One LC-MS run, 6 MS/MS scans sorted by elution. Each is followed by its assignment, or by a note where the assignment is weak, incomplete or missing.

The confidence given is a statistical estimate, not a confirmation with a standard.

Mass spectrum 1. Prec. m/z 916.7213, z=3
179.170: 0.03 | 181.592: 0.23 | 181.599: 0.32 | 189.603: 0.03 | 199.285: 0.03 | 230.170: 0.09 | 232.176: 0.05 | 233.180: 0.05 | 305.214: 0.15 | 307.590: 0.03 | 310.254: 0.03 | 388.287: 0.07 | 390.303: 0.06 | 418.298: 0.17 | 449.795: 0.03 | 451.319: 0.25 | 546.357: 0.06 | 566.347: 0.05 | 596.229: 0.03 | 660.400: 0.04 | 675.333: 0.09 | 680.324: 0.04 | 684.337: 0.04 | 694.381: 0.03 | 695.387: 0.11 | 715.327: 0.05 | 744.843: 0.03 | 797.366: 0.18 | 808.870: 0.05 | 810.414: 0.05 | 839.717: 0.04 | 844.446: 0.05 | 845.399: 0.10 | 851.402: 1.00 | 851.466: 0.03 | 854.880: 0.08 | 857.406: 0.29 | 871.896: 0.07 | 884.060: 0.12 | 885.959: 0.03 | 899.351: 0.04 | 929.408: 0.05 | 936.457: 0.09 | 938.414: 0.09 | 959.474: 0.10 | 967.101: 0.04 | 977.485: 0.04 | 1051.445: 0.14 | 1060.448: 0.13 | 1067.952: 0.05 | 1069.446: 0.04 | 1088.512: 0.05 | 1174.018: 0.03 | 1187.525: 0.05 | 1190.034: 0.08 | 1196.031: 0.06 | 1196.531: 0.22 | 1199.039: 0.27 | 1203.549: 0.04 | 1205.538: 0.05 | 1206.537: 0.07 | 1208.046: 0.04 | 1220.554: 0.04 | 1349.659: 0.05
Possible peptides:
1) (+304.21)-LQNS(+79.97)DDEDREQGS(+79.97)DEDK(+304.21) (very strong, 99%)
Mods: a TMTpro tag on the N-terminus, phosphorylation on S4, phosphorylation on S13 and a TMTpro tag on K17; Formula: C91[13C]14H170N26[15N]4O51P2; Precursor mass error: -1.3 ppm; Intensity explained: 31%
Ion assignments:
179.170: 0.03 (unassigned) | 181.592: 0.23 (unassigned) | 181.599: 0.32 (unassigned) | 189.603: 0.03 (unassigned) | 199.285: 0.03 (unassigned) | 230.170: 0.09 (unassigned) | 232.176: 0.05 (unassigned) | 233.180: 0.05 (unassigned) | 305.214: 0.15 (intact tag) | 307.590: 0.03 (unassigned) | 310.254: 0.03 (unassigned) | 388.287: 0.07 (unassigned) | 390.303: 0.06 (a1) | 418.298: 0.17 (b1) | 449.795: 0.03 (unassigned) | 451.319: 0.25 (y1) | 546.357: 0.06 (b2) | 566.347: 0.05 (y2) | 596.229: 0.03 (unassigned) | 660.400: 0.04 (b3) | 675.333: 0.09 (y9-98(2+)) | 680.324: 0.04 (b9-98(2+)) | 684.337: 0.04 (unassigned) | 694.381: 0.03 (unassigned) | 695.387: 0.11 (y3) | 715.327: 0.05 (unassigned) | 744.843: 0.03 (b10-98(2+)) | 797.366: 0.18 (y11-98(2+)) | 808.870: 0.05 (b11-98(2+)) | 810.414: 0.05 (y4) | 839.717: 0.04 (unassigned) | 844.446: 0.05 (b5-98) | 845.399: 0.10 (unassigned) | 851.402: 1.00 (unassigned) | 851.466: 0.03 (unassigned) | 854.880: 0.08 (y12-98(2+)) | 857.406: 0.29 (unassigned) | 871.896: 0.07 (unassigned) | 884.060: 0.12 (precursor-98(3+)) | 885.959: 0.03 (unassigned) | 899.351: 0.04 (unassigned) | 929.408: 0.05 (unassigned) | 936.457: 0.09 (y6-98) | 938.414: 0.09 (unassigned) | 959.474: 0.10 (b6-98) | 967.101: 0.04 (unassigned) | 977.485: 0.04 (unassigned) | 1051.445: 0.14 (unassigned) | 1060.448: 0.13 (unassigned) | 1067.952: 0.05 (unassigned) | 1069.446: 0.04 (unassigned) | 1088.512: 0.05 (b7-98) | 1174.018: 0.03 (unassigned) | 1187.525: 0.05 (unassigned) | 1190.034: 0.08 (unassigned) | 1196.031: 0.06 (unassigned) | 1196.531: 0.22 (unassigned) | 1199.039: 0.27 (unassigned) | 1203.549: 0.04 (b8-98) | 1205.538: 0.05 (unassigned) | 1206.537: 0.07 (unassigned) | 1208.046: 0.04 (unassigned) | 1220.554: 0.04 (unassigned) | 1349.659: 0.05 (y9-98)

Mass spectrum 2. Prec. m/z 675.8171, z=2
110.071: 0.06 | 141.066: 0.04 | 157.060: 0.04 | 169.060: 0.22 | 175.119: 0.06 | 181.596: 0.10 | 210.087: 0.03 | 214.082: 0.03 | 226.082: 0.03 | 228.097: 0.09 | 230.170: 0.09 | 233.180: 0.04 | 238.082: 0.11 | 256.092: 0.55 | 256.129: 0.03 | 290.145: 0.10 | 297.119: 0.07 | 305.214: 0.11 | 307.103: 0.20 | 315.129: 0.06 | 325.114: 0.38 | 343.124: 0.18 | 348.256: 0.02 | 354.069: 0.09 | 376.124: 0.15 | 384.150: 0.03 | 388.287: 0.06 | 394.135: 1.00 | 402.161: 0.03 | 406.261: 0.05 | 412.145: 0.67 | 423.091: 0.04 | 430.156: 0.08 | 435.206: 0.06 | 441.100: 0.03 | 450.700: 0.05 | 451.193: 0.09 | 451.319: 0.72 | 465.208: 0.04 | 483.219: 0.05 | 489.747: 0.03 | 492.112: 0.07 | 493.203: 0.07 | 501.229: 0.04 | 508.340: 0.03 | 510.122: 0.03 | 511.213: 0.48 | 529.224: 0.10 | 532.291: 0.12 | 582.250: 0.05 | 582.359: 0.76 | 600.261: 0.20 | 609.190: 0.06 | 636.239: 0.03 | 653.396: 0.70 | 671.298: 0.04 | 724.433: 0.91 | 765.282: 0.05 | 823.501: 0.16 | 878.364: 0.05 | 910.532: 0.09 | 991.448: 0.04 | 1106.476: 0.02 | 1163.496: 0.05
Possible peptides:
1) (+42.01)-SGS(+79.97)SSVAAMK(+304.21) (weak, 55%)
2) (+42.01)-S(+79.97)GSSSVAAMK(+304.21) (weak, 40%)
Ion assignments for the leading candidate:
110.071: 0.06 (unassigned) | 141.066: 0.04 (unassigned) | 157.060: 0.04 (unassigned) | 169.060: 0.22 (b2-18) | 175.119: 0.06 (unassigned) | 181.596: 0.10 (unassigned) | 210.087: 0.03 (unassigned) | 214.082: 0.03 (unassigned) | 226.082: 0.03 (unassigned) | 228.097: 0.09 (unassigned) | 230.170: 0.09 (unassigned) | 233.180: 0.04 (unassigned) | 238.082: 0.11 (unassigned) | 256.092: 0.55 (b3-98) | 256.129: 0.03 (unassigned) | 290.145: 0.10 (unassigned) | 297.119: 0.07 (unassigned) | 305.214: 0.11 (intact tag) | 307.103: 0.20 (unassigned) | 315.129: 0.06 (unassigned) | 325.114: 0.38 (unassigned) | 343.124: 0.18 (b4-98) | 348.256: 0.02 (unassigned) | 354.069: 0.09 (b3) | 376.124: 0.15 (unassigned) | 384.150: 0.03 (unassigned) | 388.287: 0.06 (unassigned) | 394.135: 1.00 (unassigned) | 402.161: 0.03 (unassigned) | 406.261: 0.05 (unassigned) | 412.145: 0.67 (unassigned) | 423.091: 0.04 (b4-18) | 430.156: 0.08 (b5-98) | 435.206: 0.06 (unassigned) | 441.100: 0.03 (b4) | 450.700: 0.05 (unassigned) | 451.193: 0.09 (unassigned) | 451.319: 0.72 (y1) | 465.208: 0.04 (unassigned) | 483.219: 0.05 (unassigned) | 489.747: 0.03 (unassigned) | 492.112: 0.07 (unassigned) | 493.203: 0.07 (unassigned) | 501.229: 0.04 (unassigned) | 508.340: 0.03 (unassigned) | 510.122: 0.03 (b5-18) | 511.213: 0.48 (unassigned) | 529.224: 0.10 (b6-98) | 532.291: 0.12 (unassigned) | 582.250: 0.05 (unassigned) | 582.359: 0.76 (y2) | 600.261: 0.20 (b7-98) | 609.190: 0.06 (b6-18) | 636.239: 0.03 (unassigned) | 653.396: 0.70 (y3) | 671.298: 0.04 (b8-98) | 724.433: 0.91 (y4) | 765.282: 0.05 (unassigned) | 823.501: 0.16 (y5) | 878.364: 0.05 (unassigned) | 910.532: 0.09 (y6) | 991.448: 0.04 (unassigned) | 1106.476: 0.02 (unassigned) | 1163.496: 0.05 (unassigned)

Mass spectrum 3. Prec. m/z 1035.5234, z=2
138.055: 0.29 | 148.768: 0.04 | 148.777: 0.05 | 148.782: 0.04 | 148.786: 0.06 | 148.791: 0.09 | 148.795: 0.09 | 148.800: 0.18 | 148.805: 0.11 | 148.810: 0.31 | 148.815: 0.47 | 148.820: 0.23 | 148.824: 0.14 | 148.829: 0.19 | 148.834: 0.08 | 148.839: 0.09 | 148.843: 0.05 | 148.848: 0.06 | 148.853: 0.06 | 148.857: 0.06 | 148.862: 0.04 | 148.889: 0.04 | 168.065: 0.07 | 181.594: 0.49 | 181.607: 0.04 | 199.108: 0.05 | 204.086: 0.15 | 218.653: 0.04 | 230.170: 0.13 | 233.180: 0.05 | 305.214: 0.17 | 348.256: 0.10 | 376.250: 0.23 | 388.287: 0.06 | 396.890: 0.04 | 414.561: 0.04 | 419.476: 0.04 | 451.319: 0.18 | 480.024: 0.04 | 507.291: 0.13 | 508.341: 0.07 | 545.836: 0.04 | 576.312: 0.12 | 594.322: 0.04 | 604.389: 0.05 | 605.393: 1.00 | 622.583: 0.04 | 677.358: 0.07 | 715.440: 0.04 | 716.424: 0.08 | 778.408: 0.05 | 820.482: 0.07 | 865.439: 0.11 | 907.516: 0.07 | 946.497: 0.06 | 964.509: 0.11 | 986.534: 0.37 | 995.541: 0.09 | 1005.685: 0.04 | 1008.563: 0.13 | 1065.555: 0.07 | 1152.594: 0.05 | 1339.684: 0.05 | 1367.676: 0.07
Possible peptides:
1) (+304.21)-AMST(+79.97)TSVTSSQPGK(+304.21) (weak, 45%)
2) (+304.21)-AMSTTS(+79.97)VTSSQPGK(+304.21) (very weak, 25%)
3) (+304.21)-AMSTT(+79.97)SVTSSQPGK(+304.21) (very weak, 20%)
4) (+304.21)-AMS(+79.97)TTSVTSSQPGK(+304.21) (very weak, 10%)
Ion assignments for the leading candidate:
138.055: 0.29 (unassigned) | 148.768: 0.04 (unassigned) | 148.777: 0.05 (unassigned) | 148.782: 0.04 (unassigned) | 148.786: 0.06 (unassigned) | 148.791: 0.09 (unassigned) | 148.795: 0.09 (unassigned) | 148.800: 0.18 (unassigned) | 148.805: 0.11 (unassigned) | 148.810: 0.31 (unassigned) | 148.815: 0.47 (unassigned) | 148.820: 0.23 (unassigned) | 148.824: 0.14 (unassigned) | 148.829: 0.19 (unassigned) | 148.834: 0.08 (unassigned) | 148.839: 0.09 (unassigned) | 148.843: 0.05 (unassigned) | 148.848: 0.06 (unassigned) | 148.853: 0.06 (unassigned) | 148.857: 0.06 (unassigned) | 148.862: 0.04 (unassigned) | 148.889: 0.04 (unassigned) | 168.065: 0.07 (unassigned) | 181.594: 0.49 (unassigned) | 181.607: 0.04 (unassigned) | 199.108: 0.05 (unassigned) | 204.086: 0.15 (unassigned) | 218.653: 0.04 (unassigned) | 230.170: 0.13 (unassigned) | 233.180: 0.05 (unassigned) | 305.214: 0.17 (intact tag) | 348.256: 0.10 (a1) | 376.250: 0.23 (b1) | 388.287: 0.06 (unassigned) | 396.890: 0.04 (unassigned) | 414.561: 0.04 (unassigned) | 419.476: 0.04 (unassigned) | 451.319: 0.18 (y1) | 480.024: 0.04 (unassigned) | 507.291: 0.13 (b2) | 508.341: 0.07 (y2) | 545.836: 0.04 (unassigned) | 576.312: 0.12 (b3-18) | 594.322: 0.04 (b3) | 604.389: 0.05 (unassigned) | 605.393: 1.00 (y3) | 622.583: 0.04 (unassigned) | 677.358: 0.07 (b4-98) | 715.440: 0.04 (y4-18) | 716.424: 0.08 (y4-17) | 778.408: 0.05 (b5-98) | 820.482: 0.07 (y5) | 865.439: 0.11 (b6-98) | 907.516: 0.07 (y6) | 946.497: 0.06 (unassigned) | 964.509: 0.11 (b7-98) | 986.534: 0.37 (precursor-98(2+)) | 995.541: 0.09 (unassigned) | 1005.685: 0.04 (unassigned) | 1008.563: 0.13 (y7) | 1065.555: 0.07 (b8-98) | 1152.594: 0.05 (b9-98) | 1339.684: 0.05 (unassigned) | 1367.676: 0.07 (b11-98)

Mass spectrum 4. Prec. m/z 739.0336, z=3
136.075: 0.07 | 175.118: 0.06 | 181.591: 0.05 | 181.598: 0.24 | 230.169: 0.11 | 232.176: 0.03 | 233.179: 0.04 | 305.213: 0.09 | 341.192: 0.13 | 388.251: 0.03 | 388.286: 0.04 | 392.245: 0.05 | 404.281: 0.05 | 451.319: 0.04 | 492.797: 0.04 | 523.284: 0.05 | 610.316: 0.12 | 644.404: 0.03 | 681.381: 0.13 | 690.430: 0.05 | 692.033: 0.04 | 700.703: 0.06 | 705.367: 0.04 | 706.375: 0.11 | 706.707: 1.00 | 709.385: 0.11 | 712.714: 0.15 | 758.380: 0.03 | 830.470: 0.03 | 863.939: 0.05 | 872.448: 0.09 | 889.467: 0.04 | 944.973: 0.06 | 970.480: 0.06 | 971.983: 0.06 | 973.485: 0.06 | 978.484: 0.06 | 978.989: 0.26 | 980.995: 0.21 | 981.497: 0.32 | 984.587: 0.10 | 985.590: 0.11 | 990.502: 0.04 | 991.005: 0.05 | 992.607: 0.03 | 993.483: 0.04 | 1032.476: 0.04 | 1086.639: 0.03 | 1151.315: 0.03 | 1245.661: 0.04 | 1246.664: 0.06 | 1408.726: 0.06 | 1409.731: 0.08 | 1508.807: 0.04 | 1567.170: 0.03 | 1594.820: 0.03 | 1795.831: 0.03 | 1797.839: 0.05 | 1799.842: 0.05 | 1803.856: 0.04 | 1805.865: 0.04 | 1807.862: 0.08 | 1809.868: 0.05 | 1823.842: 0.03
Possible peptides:
1) (+304.21)-SMSVYC(+57.02)TPNK(+304.21)PS(+79.97)R (very strong, 99%)
Mods: a TMTpro tag on the N-terminus, carbamidomethylation on C6, a TMTpro tag on K10 and phosphorylation on S12; Formula: C79[13C]14H154N21[15N]4O30PS2; Precursor mass error: -1.5 ppm; Intensity explained: 26%
Ion assignments:
136.075: 0.07 (imm. Y) | 175.118: 0.06 (y1) | 181.591: 0.05 (unassigned) | 181.598: 0.24 (unassigned) | 230.169: 0.11 (unassigned) | 232.176: 0.03 (unassigned) | 233.179: 0.04 (unassigned) | 305.213: 0.09 (intact tag) | 341.192: 0.13 (y3-98) | 388.251: 0.03 (unassigned) | 388.286: 0.04 (unassigned) | 392.245: 0.05 (b1) | 404.281: 0.05 (unassigned) | 451.319: 0.04 (unassigned) | 492.797: 0.04 (y6-98(2+)) | 523.284: 0.05 (b2) | 610.316: 0.12 (b3) | 644.404: 0.03 (internal-PNK(+304.21)) | 681.381: 0.13 (unassigned) | 690.430: 0.05 (unassigned) | 692.033: 0.04 (unassigned) | 700.703: 0.06 (unassigned) | 705.367: 0.04 (unassigned) | 706.375: 0.11 (precursor-98(3+)) | 706.707: 1.00 (unassigned) | 709.385: 0.11 (b4) | 712.714: 0.15 (unassigned) | 758.380: 0.03 (unassigned) | 830.470: 0.03 (unassigned) | 863.939: 0.05 (unassigned) | 872.448: 0.09 (b5) | 889.467: 0.04 (unassigned) | 944.973: 0.06 (unassigned) | 970.480: 0.06 (unassigned) | 971.983: 0.06 (unassigned) | 973.485: 0.06 (unassigned) | 978.484: 0.06 (unassigned) | 978.989: 0.26 (unassigned) | 980.995: 0.21 (unassigned) | 981.497: 0.32 (unassigned) | 984.587: 0.10 (y6-98) | 985.590: 0.11 (y6-98+i) | 990.502: 0.04 (unassigned) | 991.005: 0.05 (unassigned) | 992.607: 0.03 (unassigned) | 993.483: 0.04 (unassigned) | 1032.476: 0.04 (b6) | 1086.639: 0.03 (unassigned) | 1151.315: 0.03 (unassigned) | 1245.661: 0.04 (y8-98) | 1246.664: 0.06 (unassigned) | 1408.726: 0.06 (y9-98) | 1409.731: 0.08 (y9-98+i) | 1508.807: 0.04 (unassigned) | 1567.170: 0.03 (unassigned) | 1594.820: 0.03 (y11-98) | 1795.831: 0.03 (unassigned) | 1797.839: 0.05 (unassigned) | 1799.842: 0.05 (unassigned) | 1803.856: 0.04 (unassigned) | 1805.865: 0.04 (unassigned) | 1807.862: 0.08 (unassigned) | 1809.868: 0.05 (unassigned) | 1823.842: 0.03 (y12)

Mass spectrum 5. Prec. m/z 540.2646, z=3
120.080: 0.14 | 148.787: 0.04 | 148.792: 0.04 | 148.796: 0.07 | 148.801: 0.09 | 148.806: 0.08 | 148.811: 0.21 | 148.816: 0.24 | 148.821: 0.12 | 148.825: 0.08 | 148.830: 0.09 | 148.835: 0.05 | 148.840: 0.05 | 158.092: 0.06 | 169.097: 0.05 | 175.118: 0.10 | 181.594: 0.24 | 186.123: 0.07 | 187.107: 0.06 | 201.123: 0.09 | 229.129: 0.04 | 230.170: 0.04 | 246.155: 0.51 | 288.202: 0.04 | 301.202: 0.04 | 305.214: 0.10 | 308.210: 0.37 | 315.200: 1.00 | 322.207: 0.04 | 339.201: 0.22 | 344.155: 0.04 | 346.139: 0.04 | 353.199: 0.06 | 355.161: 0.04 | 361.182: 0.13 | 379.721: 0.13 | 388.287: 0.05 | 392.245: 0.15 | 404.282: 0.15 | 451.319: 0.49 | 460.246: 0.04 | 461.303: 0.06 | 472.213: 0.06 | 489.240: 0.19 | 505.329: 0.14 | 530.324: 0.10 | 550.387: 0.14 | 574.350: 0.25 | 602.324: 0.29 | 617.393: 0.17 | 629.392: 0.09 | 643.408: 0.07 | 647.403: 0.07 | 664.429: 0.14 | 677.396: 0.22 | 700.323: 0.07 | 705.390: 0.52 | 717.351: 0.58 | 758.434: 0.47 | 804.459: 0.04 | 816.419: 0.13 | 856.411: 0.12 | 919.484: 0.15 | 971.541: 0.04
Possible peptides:
1) (+304.21)-SLS(+79.97)MVDLQDAR (very strong, 99%)
Mods: a TMTpro tag on the N-terminus and phosphorylation on S3; Formula: C58[13C]7H113N16[15N]2O25PS; Precursor mass error: -2.4 ppm; Intensity explained: 36%
Ion assignments:
120.080: 0.14 (unassigned) | 148.787: 0.04 (unassigned) | 148.792: 0.04 (unassigned) | 148.796: 0.07 (unassigned) | 148.801: 0.09 (unassigned) | 148.806: 0.08 (unassigned) | 148.811: 0.21 (unassigned) | 148.816: 0.24 (unassigned) | 148.821: 0.12 (unassigned) | 148.825: 0.08 (unassigned) | 148.830: 0.09 (unassigned) | 148.835: 0.05 (unassigned) | 148.840: 0.05 (unassigned) | 158.092: 0.06 (y1-17) | 169.097: 0.05 (unassigned) | 175.118: 0.10 (y1) | 181.594: 0.24 (unassigned) | 186.123: 0.07 (unassigned) | 187.107: 0.06 (unassigned) | 201.123: 0.09 (unassigned) | 229.129: 0.04 (y2-17) | 230.170: 0.04 (unassigned) | 246.155: 0.51 (y2) | 288.202: 0.04 (unassigned) | 301.202: 0.04 (unassigned) | 305.214: 0.10 (intact tag) | 308.210: 0.37 (unassigned) | 315.200: 1.00 (unassigned) | 322.207: 0.04 (unassigned) | 339.201: 0.22 (unassigned) | 344.155: 0.04 (y3-17) | 346.139: 0.04 (unassigned) | 353.199: 0.06 (unassigned) | 355.161: 0.04 (unassigned) | 361.182: 0.13 (y3) | 379.721: 0.13 (unassigned) | 388.287: 0.05 (unassigned) | 392.245: 0.15 (b1) | 404.282: 0.15 (unassigned) | 451.319: 0.49 (unassigned) | 460.246: 0.04 (unassigned) | 461.303: 0.06 (unassigned) | 472.213: 0.06 (y4-17) | 489.240: 0.19 (y4) | 505.329: 0.14 (b2) | 530.324: 0.10 (unassigned) | 550.387: 0.14 (unassigned) | 574.350: 0.25 (b3-98) | 602.324: 0.29 (y5) | 617.393: 0.17 (unassigned) | 629.392: 0.09 (unassigned) | 643.408: 0.07 (unassigned) | 647.403: 0.07 (unassigned) | 664.429: 0.14 (unassigned) | 677.396: 0.22 (unassigned) | 700.323: 0.07 (y6-17) | 705.390: 0.52 (b4-98) | 717.351: 0.58 (y6) | 758.434: 0.47 (unassigned) | 804.459: 0.04 (b5-98) | 816.419: 0.13 (y7) | 856.411: 0.12 (unassigned) | 919.484: 0.15 (b6-98) | 971.541: 0.04 (unassigned)

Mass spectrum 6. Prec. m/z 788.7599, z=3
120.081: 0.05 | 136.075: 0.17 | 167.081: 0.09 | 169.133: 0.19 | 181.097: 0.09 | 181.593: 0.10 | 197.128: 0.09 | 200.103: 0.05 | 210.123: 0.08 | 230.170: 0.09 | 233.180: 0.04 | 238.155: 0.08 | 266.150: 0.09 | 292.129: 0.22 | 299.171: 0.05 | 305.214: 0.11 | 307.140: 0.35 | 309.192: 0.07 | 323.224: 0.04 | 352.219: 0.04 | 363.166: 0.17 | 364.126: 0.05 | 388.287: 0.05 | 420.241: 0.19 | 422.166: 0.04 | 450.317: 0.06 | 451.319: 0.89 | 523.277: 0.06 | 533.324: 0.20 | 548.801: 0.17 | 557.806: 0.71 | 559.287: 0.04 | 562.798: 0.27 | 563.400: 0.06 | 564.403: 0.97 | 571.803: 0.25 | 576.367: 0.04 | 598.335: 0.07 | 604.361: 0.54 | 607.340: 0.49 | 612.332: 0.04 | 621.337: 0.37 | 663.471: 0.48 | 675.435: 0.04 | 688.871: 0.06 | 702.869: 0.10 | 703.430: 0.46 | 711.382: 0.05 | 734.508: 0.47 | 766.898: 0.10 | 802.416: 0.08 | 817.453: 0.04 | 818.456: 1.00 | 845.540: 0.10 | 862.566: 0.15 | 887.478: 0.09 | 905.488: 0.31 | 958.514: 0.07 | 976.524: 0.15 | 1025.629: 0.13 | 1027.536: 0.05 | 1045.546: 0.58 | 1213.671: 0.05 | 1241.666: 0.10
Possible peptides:
1) (+304.21)-DLAVDSAS(+79.97)PVYQAVIK(+304.21) (very strong, 99%)
Mods: a TMTpro tag on the N-terminus, phosphorylation on S8 and a TMTpro tag on K16; Formula: C91[13C]14H173N20[15N]4O34P; Precursor mass error: -2.4 ppm; Intensity explained: 65%
Ion assignments:
120.081: 0.05 (unassigned) | 136.075: 0.17 (imm. Y) | 167.081: 0.09 (unassigned) | 169.133: 0.19 (internal-PV-28) | 181.097: 0.09 (unassigned) | 181.593: 0.10 (unassigned) | 197.128: 0.09 (internal-PV) | 200.103: 0.05 (internal-QA) | 210.123: 0.08 (unassigned) | 230.170: 0.09 (unassigned) | 233.180: 0.04 (unassigned) | 238.155: 0.08 (unassigned) | 266.150: 0.09 (unassigned) | 292.129: 0.22 (internal-YQ) | 299.171: 0.05 (internal-QAV) | 305.214: 0.11 (intact tag) | 307.140: 0.35 (unassigned) | 309.192: 0.07 (unassigned) | 323.224: 0.04 (unassigned) | 352.219: 0.04 (unassigned) | 363.166: 0.17 (internal-YQA) | 364.126: 0.05 (internal-S(+79.97)PV) | 388.287: 0.05 (unassigned) | 420.241: 0.19 (b1) | 422.166: 0.04 (unassigned) | 450.317: 0.06 (unassigned) | 451.319: 0.89 (y1) | 523.277: 0.06 (unassigned) | 533.324: 0.20 (b2) | 548.801: 0.17 (unassigned) | 557.806: 0.71 (unassigned) | 559.287: 0.04 (internal-PVYQA) | 562.798: 0.27 (unassigned) | 563.400: 0.06 (unassigned) | 564.403: 0.97 (y2) | 571.803: 0.25 (unassigned) | 576.367: 0.04 (a3) | 598.335: 0.07 (unassigned) | 604.361: 0.54 (b3) | 607.340: 0.49 (unassigned) | 612.332: 0.04 (unassigned) | 621.337: 0.37 (unassigned) | 663.471: 0.48 (y3) | 675.435: 0.04 (a4) | 688.871: 0.06 (unassigned) | 702.869: 0.10 (unassigned) | 703.430: 0.46 (b4) | 711.382: 0.05 (unassigned) | 734.508: 0.47 (y4) | 766.898: 0.10 (unassigned) | 802.416: 0.08 (unassigned) | 817.453: 0.04 (unassigned) | 818.456: 1.00 (b5) | 845.540: 0.10 (y5-17) | 862.566: 0.15 (y5) | 887.478: 0.09 (b6-18) | 905.488: 0.31 (b6) | 958.514: 0.07 (b7-18) | 976.524: 0.15 (b7) | 1025.629: 0.13 (y6) | 1027.536: 0.05 (unassigned) | 1045.546: 0.58 (b8-98) | 1213.671: 0.05 (unassigned) | 1241.666: 0.10 (b10-98)

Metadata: Species: Mus musculus. Experimental condition: strain: Collaborative Cross strains (mixed in multiplex); material: heart; treatment: fasted 6 hours; extract: Fe-NTA phosphopeptide enrichment; multiplexed samples: male and female mice of 58 Collaborative Cross strains plus pooled reference. enzyme=trypsin. Fragmented by HCD.